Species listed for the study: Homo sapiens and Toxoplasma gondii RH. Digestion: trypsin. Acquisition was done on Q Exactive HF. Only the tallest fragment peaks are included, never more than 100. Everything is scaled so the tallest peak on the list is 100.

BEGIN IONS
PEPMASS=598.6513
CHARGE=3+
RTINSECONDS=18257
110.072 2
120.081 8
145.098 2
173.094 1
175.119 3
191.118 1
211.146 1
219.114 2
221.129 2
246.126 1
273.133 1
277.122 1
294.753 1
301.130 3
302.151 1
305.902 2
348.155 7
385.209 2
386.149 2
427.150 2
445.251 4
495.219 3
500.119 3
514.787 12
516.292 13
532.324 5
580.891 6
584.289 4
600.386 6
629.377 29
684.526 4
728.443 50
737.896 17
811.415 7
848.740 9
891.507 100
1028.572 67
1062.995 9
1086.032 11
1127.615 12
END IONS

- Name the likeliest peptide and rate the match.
  - ATFAEFVHYVIAGNVR - almost certain

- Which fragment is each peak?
  immonium H: 110.072
immonium F: 120.081
a(2): 145.098
b(2): 173.094
y(1): 175.119
internal FA-CO: 191.118
internal FA: 219.114
internal HY: 301.130
b(3)-H2O: 302.151
internal FAE: 348.155
y(4): 445.251
y(9)²⁺: 514.787
y(5): 516.292
y(6): 629.377
y(7): 728.443
y(13)²⁺: 737.896
y(14)²⁺: 811.415
y(8): 891.507
y(9): 1028.572
y(10): 1127.615

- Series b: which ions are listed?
  b2.